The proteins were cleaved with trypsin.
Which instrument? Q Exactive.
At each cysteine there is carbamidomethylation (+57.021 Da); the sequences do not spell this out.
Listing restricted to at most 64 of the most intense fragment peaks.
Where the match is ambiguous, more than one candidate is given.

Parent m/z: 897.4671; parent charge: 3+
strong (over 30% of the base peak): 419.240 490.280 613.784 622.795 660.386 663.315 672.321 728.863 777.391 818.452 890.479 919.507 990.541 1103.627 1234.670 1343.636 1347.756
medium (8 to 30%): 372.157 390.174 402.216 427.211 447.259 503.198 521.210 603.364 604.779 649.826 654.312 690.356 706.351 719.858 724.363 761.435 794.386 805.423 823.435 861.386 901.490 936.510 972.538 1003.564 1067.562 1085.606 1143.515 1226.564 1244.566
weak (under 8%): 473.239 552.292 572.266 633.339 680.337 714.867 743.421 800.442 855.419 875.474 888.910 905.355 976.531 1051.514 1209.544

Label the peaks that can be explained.
y3 +PFR (419.240) | y4 +A (490.280) | y5 +I (603.364) | y6 +G (660.386) | y7 +T (761.435) | y8 +G (818.452) | y9 +T (919.507) | y10 +A (990.541) | y11 +L (1103.627) | y12 +M (1234.670) | y13 +I (1347.756) | y21^2+ (1085.606) | b3 +EM(ox)L (390.174) | b4 +M (521.210) | b7 +PKD (861.386) | b10 +PNA (1143.515) | b10^2+ (572.266) | b11 +T (1244.566) | b11^2+ (622.795) | b12 +V (1343.636) | b12^2+ (672.321) | b13^2+ +I (728.863) | b14^2+ +M (794.386) | y3-17 (402.216) | y7-18 (743.421) | y8-18 (800.442) | y9-18 (901.490) | y10-18 (972.538) | b3-18 (372.157) | b4-18 (503.198) | b11-18 (1226.564) | b11-18^2+ (613.784) | b12-18^2+ (663.315) | b13-18^2+ (719.858)

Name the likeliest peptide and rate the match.
EM(ox)LMPKDPNATVIMLATGTGIAPFR
Estimated probability: 0.85
Lower-ranked matches: EMLM(ox)PKDPNATVIMLATGTGIAPFR - 0.15
Positional isomers that this scan does not fully resolve.

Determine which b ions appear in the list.
b3, b4, b7, b10, b11, b12, b13 and b14.

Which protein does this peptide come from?
Ferredoxin--NADP reductase, leaf isozyme 2, chloroplastic (LFNR2, Q8W493), residues 209 to 233; it is shared, with other genes numbering 2.